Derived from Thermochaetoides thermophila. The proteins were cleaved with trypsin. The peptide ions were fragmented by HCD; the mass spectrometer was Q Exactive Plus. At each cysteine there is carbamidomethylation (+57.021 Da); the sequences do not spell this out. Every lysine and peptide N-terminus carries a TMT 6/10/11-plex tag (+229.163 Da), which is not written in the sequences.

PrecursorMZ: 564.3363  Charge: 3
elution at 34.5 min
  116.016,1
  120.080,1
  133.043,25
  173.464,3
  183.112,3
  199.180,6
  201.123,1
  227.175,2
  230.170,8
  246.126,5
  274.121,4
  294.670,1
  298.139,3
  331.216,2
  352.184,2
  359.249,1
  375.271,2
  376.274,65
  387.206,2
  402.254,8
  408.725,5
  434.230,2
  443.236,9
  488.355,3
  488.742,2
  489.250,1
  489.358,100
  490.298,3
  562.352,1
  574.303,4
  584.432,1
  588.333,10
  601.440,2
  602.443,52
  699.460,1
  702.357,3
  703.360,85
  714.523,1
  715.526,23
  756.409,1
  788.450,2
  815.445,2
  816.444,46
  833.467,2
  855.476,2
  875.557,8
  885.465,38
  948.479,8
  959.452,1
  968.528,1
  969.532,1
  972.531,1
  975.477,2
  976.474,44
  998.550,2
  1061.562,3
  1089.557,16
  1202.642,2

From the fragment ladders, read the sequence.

Converting the precursor at m/z 564.3363 (3+) to neutral mass gives 1689.987 Da.

The y series goes from the C-terminus, and its starting value is water plus a proton (19.018):
y1 376.274: +357.256 = K(+229.16)
y2 489.358: +113.084 = L/I
y3 602.443: +113.085 = L/I
y4 715.526: +113.083 = L/I
y5 875.557: +160.031 = C(+57.02)
From the last y ion to the intact peptide (MH+): 815.44 = a gap, left open

b ions read from the N-terminal end; the starting point is a proton (1.007):
b1 331.216: +330.209 = T with the terminal +229.16
b2 402.254: +71.038 = A
b3 588.333: +186.079 = W
b4 703.360: +115.027 = D
b5 816.444: +113.084 = L/I
b6 976.474: +160.030 = C(+57.02)
b7 1089.557: +113.083 = L/I
b8 1202.642: +113.085 = L/I
Beyond the last b ion, up to the whole peptide (MH+, less water): 470.34 = a gap that fits K(+229.16) + L/I (order open)

The peptide comes out as TAWDLCLLLK, calculated mass 1689.989 Da. The ladders do not distinguish L from I.

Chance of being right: 99%
Fragment annotation: 376.274 y1 | 489.358 y2 | 602.443 y3 | 715.526 y4 | 875.557 y5 | 331.216 b1 | 402.254 b2 | 588.333 b3 | 703.360 b4 | 816.444 b5 | 976.474 b6 | 1089.557 b7 | 1202.642 b8 | 359.249 y1-NH3 | 584.432 y3-H2O | 788.450 a5 | 948.479 a6 | 1061.562 a7 | 199.180 int(LL-CO) | 227.175 int(LL) | 246.126 int(LC-CO) | 274.121 int(LC) | 387.206 int(LCL) | 133.043 C(cam) immonium | 230.170 intact tag